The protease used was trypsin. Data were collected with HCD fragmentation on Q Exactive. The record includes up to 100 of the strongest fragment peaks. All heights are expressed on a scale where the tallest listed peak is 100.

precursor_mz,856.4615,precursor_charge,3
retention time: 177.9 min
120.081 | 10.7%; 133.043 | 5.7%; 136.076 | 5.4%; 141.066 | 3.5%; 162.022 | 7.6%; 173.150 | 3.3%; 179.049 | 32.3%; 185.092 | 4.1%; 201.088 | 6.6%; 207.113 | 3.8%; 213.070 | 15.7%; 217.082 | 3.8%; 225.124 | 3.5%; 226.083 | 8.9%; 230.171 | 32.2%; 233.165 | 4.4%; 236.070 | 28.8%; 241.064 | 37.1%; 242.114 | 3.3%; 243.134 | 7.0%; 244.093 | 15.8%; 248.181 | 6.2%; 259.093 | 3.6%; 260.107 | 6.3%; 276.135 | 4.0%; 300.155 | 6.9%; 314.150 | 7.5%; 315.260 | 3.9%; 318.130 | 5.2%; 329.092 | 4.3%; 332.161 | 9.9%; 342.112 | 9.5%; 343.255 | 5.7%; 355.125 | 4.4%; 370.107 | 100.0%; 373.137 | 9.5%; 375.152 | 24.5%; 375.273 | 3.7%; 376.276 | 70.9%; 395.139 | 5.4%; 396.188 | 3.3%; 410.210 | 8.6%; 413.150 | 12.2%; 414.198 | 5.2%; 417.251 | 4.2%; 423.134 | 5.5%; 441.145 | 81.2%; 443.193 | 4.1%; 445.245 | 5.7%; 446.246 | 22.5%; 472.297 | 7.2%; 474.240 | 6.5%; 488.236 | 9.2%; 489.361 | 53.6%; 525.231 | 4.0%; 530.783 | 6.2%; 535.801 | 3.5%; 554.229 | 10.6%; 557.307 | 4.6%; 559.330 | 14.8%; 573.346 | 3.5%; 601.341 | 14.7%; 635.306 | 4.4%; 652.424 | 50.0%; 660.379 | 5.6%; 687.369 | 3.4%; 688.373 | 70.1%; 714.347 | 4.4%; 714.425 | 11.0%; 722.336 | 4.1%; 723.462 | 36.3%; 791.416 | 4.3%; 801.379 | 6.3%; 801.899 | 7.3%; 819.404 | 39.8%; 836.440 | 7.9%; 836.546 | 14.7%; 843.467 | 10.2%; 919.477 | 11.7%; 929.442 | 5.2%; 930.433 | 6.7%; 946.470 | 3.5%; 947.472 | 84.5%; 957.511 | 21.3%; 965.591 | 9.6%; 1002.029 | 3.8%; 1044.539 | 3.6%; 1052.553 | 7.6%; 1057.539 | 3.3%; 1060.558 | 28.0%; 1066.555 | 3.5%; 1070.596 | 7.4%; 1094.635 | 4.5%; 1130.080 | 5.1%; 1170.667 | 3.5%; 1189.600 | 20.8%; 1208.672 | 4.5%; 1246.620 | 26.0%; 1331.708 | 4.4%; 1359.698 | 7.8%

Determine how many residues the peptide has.
Peptide length = 18 residues.

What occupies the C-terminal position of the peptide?
Lysine (K)

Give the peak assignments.
y_1 +K(tmt) (376.276), y_2 +L (489.361), y_3 +Y (652.424), y_4 +A (723.462), y_5 +L (836.546), y_6 +E (965.591), y_7 +E (1094.635), y_8 +N (1208.672), b_2 +(tmt)-TD (446.246), b_3 +L (559.330), b_4 +E (688.373), b_6 +MQ (947.472), b_7 +I (1060.558), b_8 +E (1189.600), b_9 +G (1246.620), b_10 +L (1359.698), a_4 (660.379), a_6 (919.477), a_10 (1331.708), int. LE-H2O (225.124), int. NE-H2O (226.083), int. LE (243.134), int. NE (244.093), int. EE (259.093), int. MQ (260.107), int. IEG (300.155), int. NEE-H2O (355.125), int. NEE (373.137), int. EGLN (414.198), immonium Y (136.076), cleaved tag (230.171)

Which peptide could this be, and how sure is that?
1) (tmt)-TDLEMQIEGLNEELAYLK(tmt) (secure)

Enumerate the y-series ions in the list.
y1, y2, y3, y4, y5, y6, y7 and y8.

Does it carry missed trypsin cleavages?
The peptide contains none.